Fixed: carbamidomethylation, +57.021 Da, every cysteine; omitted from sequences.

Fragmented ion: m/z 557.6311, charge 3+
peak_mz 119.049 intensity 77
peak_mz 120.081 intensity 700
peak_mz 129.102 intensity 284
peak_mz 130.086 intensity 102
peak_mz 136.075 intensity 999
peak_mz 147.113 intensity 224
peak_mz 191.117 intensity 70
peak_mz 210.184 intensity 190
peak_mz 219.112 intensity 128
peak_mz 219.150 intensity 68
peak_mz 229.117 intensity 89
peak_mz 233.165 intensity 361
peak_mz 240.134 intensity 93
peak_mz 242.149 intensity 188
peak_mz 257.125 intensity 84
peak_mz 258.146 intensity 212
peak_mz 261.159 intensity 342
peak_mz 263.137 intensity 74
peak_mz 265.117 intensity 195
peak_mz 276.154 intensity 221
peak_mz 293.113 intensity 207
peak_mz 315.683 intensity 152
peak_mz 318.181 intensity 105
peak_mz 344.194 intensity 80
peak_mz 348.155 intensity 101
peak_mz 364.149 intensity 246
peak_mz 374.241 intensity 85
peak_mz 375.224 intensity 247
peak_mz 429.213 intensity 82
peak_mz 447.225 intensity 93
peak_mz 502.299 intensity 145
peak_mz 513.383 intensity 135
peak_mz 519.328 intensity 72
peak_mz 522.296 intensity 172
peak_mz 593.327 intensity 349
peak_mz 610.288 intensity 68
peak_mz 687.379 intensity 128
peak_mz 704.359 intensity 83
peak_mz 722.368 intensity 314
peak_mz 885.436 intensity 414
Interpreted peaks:
- 147.113: y1 +K
- 276.154: y2 +E
- 375.224: y3 +V
- 522.296: y4 +F
- 593.327: y5 +A
- 722.368: y6 +E
- 885.436: y7 +Y
- 261.159: b2 +FL
- 374.241: b3 +I
- 502.299: b4 +Q
- 687.379: b6 +QG
- 129.102: y1-H2O
- 130.086: y1-NH3
- 258.146: y2-H2O
- 704.359: y6-H2O
- 233.165: a2
- 191.117: int. AF-CO
- 219.112: int. AF
- 229.117: int. VE
- 242.149: int. IQ
- 257.125: int. QQ
- 263.137: int. VY
- 265.117: int. YE-CO
- 293.113: int. YE
- 318.181: int. AFV
- 348.155: int. EAF
- 364.149: int. YEA
- 447.225: int. EAFV
- 120.081: imm F
- 136.075: imm Y
Best match: FLIQQGVYEAFVEK
Certainty: secure
Modified residues: none
Theoretical neutral mass: 1669.8716 Da
Precursor error: -0.1 ppm
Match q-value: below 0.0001

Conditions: Digestion of the proteins employed trypsin. Acquisition: HCD on Q Exactive.